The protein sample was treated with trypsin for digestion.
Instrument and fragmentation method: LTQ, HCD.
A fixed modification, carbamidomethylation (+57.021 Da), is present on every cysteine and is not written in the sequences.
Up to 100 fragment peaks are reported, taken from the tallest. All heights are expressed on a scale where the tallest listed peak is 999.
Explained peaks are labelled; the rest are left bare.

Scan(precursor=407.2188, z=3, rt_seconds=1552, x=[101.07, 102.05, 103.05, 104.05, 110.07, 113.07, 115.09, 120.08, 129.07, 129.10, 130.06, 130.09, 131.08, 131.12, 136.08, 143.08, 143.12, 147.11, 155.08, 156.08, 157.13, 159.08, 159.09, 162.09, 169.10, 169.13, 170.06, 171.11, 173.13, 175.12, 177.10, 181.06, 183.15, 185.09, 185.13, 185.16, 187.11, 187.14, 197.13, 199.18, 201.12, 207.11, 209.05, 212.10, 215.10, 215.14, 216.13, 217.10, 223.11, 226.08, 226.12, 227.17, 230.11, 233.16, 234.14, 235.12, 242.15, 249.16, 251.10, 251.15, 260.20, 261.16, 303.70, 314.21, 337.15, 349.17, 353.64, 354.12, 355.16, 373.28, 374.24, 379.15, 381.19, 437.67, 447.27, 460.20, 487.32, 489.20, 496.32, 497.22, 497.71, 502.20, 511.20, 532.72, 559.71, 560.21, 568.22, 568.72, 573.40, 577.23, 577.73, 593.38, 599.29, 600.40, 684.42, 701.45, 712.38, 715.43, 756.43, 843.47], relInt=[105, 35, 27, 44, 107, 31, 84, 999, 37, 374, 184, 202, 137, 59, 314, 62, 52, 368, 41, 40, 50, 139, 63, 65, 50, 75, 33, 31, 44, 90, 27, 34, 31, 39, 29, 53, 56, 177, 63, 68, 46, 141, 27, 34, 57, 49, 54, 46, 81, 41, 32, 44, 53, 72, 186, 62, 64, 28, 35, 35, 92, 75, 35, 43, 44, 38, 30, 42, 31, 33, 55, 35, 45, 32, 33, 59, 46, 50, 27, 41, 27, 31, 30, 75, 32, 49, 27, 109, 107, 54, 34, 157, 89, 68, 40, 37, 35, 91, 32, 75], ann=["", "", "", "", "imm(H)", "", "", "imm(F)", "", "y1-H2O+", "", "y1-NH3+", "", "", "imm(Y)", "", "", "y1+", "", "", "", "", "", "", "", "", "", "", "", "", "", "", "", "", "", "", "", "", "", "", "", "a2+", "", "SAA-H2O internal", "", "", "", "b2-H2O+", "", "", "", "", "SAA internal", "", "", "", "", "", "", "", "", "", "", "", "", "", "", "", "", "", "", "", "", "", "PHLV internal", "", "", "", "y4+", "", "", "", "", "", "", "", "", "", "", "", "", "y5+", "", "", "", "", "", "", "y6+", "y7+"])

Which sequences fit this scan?
#1 FSAASYPHLVK: near certain, 98%

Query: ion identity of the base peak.
The peak at m/z 120.08 is assigned to imm(F), which represents the immonium ion of phenylalanine.

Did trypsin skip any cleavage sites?
The peptide contains none.

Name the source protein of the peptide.
Acetolactate synthase small subunit 2, chloroplastic (AHASS2, Q9FFF4), residues 240 to 250; number of other genes with the same peptide: 2.